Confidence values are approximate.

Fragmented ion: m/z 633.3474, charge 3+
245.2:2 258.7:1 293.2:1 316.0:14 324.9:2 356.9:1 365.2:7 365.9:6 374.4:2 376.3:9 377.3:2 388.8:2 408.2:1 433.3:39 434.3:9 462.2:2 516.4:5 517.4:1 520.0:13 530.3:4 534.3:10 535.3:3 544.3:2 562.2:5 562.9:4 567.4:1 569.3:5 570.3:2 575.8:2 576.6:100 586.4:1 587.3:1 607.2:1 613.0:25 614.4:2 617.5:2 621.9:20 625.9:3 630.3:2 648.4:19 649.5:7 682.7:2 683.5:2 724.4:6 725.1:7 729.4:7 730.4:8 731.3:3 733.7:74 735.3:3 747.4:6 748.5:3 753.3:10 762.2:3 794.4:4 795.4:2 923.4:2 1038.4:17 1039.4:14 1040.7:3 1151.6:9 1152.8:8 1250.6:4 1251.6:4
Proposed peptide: [TMT6plex]-SNVTYEDIVNTGK[TMT6plex]
Confidence in the match: very high
Other contenders: n/a
Mods: a TMT 6/10/11-plex tag on the N-terminus and a TMT 6/10/11-plex tag on K13
Elemental formula: C77[13C]8H138N18[15N]2O28
Error: +0.3 ppm
Explained intensity: 73%
Cleavages seen: 9 of 12
Source protein: Photosystem II manganese-stabilizing protein (psbO, A1XYU1)
Location: 36-48
Precursor neutral mass: 1897.020 Da
Order not fixed by the main ion series: S1-V3, T4-Y5
Assignments:
245.2 2 none
258.7 1 none
293.2 1 none
316.0 14 none
324.9 2 none
356.9 1 none
365.2 7 none
365.9 6 none
374.4 2 y5++
376.3 9 y1
377.3 2 y1 isotope
388.8 2 none
408.2 1 none
433.3 39 y2
434.3 9 y2 isotope
462.2 2 none
516.4 5 y3-H2O
517.4 1 y3-H2O isotope
520.0 13 b7++
530.3 4 b3
534.3 10 y3
535.3 3 y3 isotope
544.3 2 none
562.2 5 none
562.9 4 none
567.4 1 none
569.3 5 none
570.3 2 none
575.8 2 none
576.6 100 b8++
586.4 1 none
587.3 1 none
607.2 1 none
613.0 25 none
614.4 2 none
617.5 2 none
621.9 20 none
625.9 3 none
630.3 2 y4-H2O
648.4 19 y4
649.5 7 y4 isotope
682.7 2 none
683.5 2 none
724.4 6 b11-H2O++
725.1 7 none
729.4 7 y5-H2O
730.4 8 y5-NH3
731.3 3 y5-NH3 isotope
733.7 74 b11++
735.3 3 none
747.4 6 y5
748.5 3 y5 isotope
753.3 10 b12-H2O++ or b12-NH3++
762.2 3 none
794.4 4 b5
795.4 2 b5 isotope
923.4 2 b6
1038.4 17 b7
1039.4 14 b7 isotope
1040.7 3 none
1151.6 9 b8
1152.8 8 none
1250.6 4 b9
1251.6 4 none

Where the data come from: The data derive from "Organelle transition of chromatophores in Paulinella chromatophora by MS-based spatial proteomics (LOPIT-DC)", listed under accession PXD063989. Sample species: Paulinella chromatophora. Protease: trypsin. MS2 spectra: CID, acquired on Orbitrap Fusion Lumos. Fragment masses are of low resolution, good to about 0.5 m/z.